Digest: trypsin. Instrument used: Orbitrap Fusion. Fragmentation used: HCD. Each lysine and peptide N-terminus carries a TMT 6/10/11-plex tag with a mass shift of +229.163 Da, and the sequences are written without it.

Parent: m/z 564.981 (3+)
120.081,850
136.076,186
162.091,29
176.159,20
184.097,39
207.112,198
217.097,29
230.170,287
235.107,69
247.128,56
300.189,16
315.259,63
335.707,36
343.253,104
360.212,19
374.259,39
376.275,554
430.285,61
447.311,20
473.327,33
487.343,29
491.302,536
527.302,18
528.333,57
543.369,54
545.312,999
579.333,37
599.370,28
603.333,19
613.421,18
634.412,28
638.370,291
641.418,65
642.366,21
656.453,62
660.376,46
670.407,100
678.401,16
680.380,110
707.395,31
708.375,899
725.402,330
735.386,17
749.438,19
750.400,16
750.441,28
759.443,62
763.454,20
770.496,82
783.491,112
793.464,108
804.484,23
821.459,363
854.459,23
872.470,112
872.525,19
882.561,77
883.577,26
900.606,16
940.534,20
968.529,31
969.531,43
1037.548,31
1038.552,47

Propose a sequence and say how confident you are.
ISDYIFSFDK 0.99

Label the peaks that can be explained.
120.081 imm(F)
136.076 imm(Y)
207.112 FS-CO internal
217.097 FS-H2O internal
230.170 intact tag
235.107 FS internal
315.259 a1
343.253 b1
376.275 y1
430.285 b2
491.302 y2
527.302 b3-H2O
545.312 b3
638.370 y3
680.380 a4
707.395 y4-H2O
708.375 b4
725.402 y4
793.464 a5
821.459 b5
854.459 y5-H2O
872.470 y5
940.534 a6
968.529 b6
1037.548 b7-H2O